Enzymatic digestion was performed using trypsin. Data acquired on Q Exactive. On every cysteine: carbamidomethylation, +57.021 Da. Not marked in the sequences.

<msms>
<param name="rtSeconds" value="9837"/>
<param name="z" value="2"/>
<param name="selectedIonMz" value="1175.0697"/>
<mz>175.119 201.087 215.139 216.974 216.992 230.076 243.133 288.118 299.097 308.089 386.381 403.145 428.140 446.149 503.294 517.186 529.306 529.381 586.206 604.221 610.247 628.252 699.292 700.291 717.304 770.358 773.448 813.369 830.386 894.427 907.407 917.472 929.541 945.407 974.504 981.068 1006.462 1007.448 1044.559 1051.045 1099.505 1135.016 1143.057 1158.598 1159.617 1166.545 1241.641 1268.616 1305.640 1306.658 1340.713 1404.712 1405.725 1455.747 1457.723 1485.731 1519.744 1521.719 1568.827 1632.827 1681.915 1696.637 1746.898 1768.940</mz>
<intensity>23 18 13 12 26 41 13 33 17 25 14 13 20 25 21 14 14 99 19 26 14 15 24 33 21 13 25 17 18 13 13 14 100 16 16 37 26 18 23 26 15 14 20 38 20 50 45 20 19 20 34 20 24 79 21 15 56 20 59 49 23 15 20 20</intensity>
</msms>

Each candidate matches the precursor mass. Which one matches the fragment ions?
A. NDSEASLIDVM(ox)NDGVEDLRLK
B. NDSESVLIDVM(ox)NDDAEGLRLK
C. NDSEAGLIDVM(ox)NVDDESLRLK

A, which is NDSEASLIDVM(ox)NDGVEDLRLK. b and y ions matched in the spectrum: 16 for A, 3 for B and 4 for C.

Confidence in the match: 99%
Marked peaks:
529.381  y4
773.448  y6
929.541  y8
1044.559  y9
1158.598  y10
1305.640  y11
1404.712  y12
1519.744  y13
1632.827  y14
230.076  b2
446.149  b4
517.186  b5
604.221  b6
717.304  b7
830.386  b8
945.407  b9
1241.641  y11-64
1340.713  y12-64
1455.747  y13-64
1568.827  y14-64
1681.915  y15-64
1768.940  y16-64
299.097  b3-18
428.140  b4-18
586.206  b6-18
699.292  b7-18
813.369  b8-17
1143.057  p-64^2
1166.545  p-17^2
201.087  int. EA
288.118  int. SEA
403.145  int. DSEA
1405.725  y12 iso1